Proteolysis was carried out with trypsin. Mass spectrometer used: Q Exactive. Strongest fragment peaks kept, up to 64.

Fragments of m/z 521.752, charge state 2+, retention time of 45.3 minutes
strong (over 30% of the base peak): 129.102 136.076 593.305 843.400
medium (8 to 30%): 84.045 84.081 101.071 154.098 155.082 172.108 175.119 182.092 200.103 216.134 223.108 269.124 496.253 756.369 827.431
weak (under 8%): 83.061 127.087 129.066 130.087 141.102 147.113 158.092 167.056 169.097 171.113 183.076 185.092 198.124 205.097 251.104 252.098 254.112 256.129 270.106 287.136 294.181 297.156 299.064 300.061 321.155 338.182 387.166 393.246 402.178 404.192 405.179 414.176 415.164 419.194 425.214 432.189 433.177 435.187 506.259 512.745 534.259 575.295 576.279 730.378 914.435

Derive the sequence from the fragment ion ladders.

From precursor m/z 521.752 and charge 2+, the neutral mass comes to 1041.489 Da.

From the C-terminus, the y series, with water plus one proton (19.018) as its origin:
y1 175.119: +156.101 = R
y2 338.182: +163.063 = Y
y3 425.214: +87.032 = S
y4 496.253: +71.039 = A
y5 593.305: +97.052 = P
y6 756.369: +163.064 = Y
y7 843.400: +87.031 = S
y8 914.435: +71.035 = A
What remains between the final y ion and the whole peptide (MH+)? 128.06 = Q

In the b series, reading runs from the N-terminus and begins at a proton (1.007):
b2 200.103: +199.096 = a mass that would fit A + Q
b3 287.136: +87.033 = S

Match: QASYPASYR, calculated mass 1041.488 Da.

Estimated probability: 0.99
Assigned peaks: 136.076: Imm-Y, 593.305: y5, 843.400: y7, 182.092: b2-H2O, 172.108: a2, 200.103: b2, 223.108: internal SY-CO, 101.071: a1, 269.124: b3-H2O, 496.253: y4, 84.045: Imm-Q-NH3, 175.119: y1, 756.369: y6, 183.076: b2-NH3, 914.435: y8, 270.106: b3-NH3, 287.136: b3, 425.214: y3, 432.189: b4-H2O, 576.279: y5-NH3, 512.745: prec-H2O++, 169.097: internal PA, 141.102: internal PA-CO, 256.129: internal PAS, 297.156: y5++, 338.182: y2, 158.092: y1-NH3, 321.155: y2-NH3, 251.104: internal SY, 575.295: y5-H2O, 433.177: b4-NH3, 419.194: internal ASYP